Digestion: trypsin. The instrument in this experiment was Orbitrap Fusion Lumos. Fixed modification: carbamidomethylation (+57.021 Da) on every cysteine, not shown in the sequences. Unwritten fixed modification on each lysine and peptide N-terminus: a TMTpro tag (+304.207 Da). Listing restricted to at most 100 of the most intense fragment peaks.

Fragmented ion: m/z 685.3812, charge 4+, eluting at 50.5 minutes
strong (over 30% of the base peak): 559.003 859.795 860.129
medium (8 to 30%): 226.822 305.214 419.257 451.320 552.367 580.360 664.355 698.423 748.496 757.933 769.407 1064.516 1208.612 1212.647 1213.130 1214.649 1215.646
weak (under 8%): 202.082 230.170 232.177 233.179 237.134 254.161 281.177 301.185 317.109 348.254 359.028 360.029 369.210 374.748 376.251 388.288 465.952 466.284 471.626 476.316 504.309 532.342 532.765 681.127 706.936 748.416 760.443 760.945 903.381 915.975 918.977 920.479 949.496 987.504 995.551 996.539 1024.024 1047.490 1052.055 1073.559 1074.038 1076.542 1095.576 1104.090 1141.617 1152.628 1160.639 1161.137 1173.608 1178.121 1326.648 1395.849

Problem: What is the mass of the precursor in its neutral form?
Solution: The expression (m/z − 1.00728) × 4 evaluates to 2737.496 Da.

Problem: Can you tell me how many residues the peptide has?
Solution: The peptide has 19 residues.

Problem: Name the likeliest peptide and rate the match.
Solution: NLSESNDYVPRPASRPVTK 0.99

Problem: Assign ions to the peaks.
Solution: y1 451.320; y2 552.367; y4 748.496; y4(2+) 374.748; y8(2+) 580.360; y10(2+) 706.936; y10(3+) 471.626; y12(3+) 559.003; y17(2+) 1104.090; y18(2+) 1160.639; b1 419.257; b2 532.342; b4 748.416; b6 949.496; b7 1064.516; b9 1326.648; y10-NH3 1395.849; y10-NH3(2+) 698.423; y16-NH3(2+) 1052.055; y17-NH3(2+) 1095.576; b7-NH3 1047.490; b15-NH3(2+) 987.504; parent-NH3(4+) 681.127; internal SND 317.109; cleaved tag 305.214; y18(2+) isotope 1161.137

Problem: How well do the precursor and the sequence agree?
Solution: Error in ppm: -1.9 (calculated m/z 685.3825).